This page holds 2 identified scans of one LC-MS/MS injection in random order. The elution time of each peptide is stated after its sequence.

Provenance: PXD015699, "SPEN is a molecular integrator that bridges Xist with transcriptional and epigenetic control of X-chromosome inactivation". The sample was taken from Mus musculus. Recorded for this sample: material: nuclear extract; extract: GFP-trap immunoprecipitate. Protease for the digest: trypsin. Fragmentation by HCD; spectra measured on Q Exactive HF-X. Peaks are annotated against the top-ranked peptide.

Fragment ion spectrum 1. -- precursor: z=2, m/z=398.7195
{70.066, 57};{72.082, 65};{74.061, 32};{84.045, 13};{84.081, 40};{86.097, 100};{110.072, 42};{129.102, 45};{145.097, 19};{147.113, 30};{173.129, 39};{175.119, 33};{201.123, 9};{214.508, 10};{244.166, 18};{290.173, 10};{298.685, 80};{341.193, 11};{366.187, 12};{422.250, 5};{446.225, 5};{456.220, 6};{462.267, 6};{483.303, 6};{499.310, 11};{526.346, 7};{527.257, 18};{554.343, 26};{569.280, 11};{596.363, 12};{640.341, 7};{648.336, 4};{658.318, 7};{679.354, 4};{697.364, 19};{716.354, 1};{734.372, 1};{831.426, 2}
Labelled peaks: 147.113 is y1 +K | 341.193 is y3 +GH | 456.220 is y4 +D | 527.257 is y5 +A | 640.341 is y6 +I | 697.364 is y7 +G | 679.354 is y7-H2O | 129.102 is a2 | 72.082 is immonium V | 84.081 is immonium K-NH3 | 86.097 is immonium L/I | 110.072 is immonium H
Peptide candidates: {"VGIADGHK": 0.99}
Recorded at 18.4 min

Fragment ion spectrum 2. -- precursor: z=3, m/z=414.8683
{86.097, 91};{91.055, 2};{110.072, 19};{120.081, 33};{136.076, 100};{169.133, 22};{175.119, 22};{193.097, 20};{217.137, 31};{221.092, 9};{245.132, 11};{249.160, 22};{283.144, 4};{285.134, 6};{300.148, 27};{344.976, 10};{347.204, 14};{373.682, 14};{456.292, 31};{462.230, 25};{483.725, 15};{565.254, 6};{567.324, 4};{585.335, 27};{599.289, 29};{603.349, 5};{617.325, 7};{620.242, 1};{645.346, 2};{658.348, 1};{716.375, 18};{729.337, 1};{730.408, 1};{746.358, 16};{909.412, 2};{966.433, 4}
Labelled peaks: 175.119 is y1 +R | 347.204 is y3 +AT | 462.230 is y4 +D | 599.289 is y5 +H | 300.148 is y5²⁺ | 746.358 is y6 +F | 373.682 is y6²⁺ | 966.433 is y8 +GY | 483.725 is y8²⁺ | 565.254 is y9²⁺ +Y | 729.337 is y6-NH3 | 249.160 is a2 | 193.097 is internal YG-CO | 221.092 is internal YG | 285.134 is internal FH | 86.097 is immonium L/I | 110.072 is immonium H | 120.081 is immonium F | 136.076 is immonium Y
Peptide candidates: {"LYGYFHDATR": 0.99}
Recorded at 37.4 min